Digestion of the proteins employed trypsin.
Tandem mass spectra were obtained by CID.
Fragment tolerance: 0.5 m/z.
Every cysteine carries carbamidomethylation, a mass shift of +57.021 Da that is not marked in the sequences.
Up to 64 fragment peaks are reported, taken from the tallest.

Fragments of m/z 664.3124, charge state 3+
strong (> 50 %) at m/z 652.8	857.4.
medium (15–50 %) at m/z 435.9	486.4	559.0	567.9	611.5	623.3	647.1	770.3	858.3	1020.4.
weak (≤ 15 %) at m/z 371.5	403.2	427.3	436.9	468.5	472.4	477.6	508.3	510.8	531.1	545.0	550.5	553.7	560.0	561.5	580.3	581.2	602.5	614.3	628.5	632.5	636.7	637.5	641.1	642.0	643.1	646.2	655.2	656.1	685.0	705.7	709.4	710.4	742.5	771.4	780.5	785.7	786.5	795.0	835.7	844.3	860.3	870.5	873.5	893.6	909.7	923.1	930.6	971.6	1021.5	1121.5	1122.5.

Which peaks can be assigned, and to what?
508.3 = y4; 623.3 = y5 +D; 770.3 = y6 +F; 857.4 = y7 +S; 1020.4 = y8 +Y; 510.8 = y8 2+; 1121.5 = y9 +T; 561.5 = y9 2+; 795.0 = y13 2+; 844.3 = y14 2+ +V; 403.2 = b3 +FRV; 628.5 = b5 +PQ; 870.5 = b7 +NQ; 435.9 = b7 2+; 971.6 = b8 +T; 486.4 = b8 2+; 567.9 = b9 2+ +Y; 611.5 = b10 2+ +S; 685.0 = b11 2+ +F; 873.5 = b14 2+ +DDM(+15.99); 923.1 = b15 2+ +V; 559.0 = b9-H2O 2+; 602.5 = b10-H2O 2+; 742.5 = b6 or b12 2+; 771.4 = y6 M+1; 858.3 = y7 M+1; 1021.5 = y8 M+1; 1122.5 = y9 M+1

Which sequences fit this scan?
FRVPQNQTYSFDDM(+15.99)VK (confidence 90%)

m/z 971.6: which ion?
Identity of m/z 971.6: b8 - the first 8 residues (FRVPQNQT), charge 1+.

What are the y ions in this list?
y4, y5, y6, y7, y8, y9, y13 and y14.

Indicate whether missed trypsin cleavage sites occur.
The count is 1, after R2.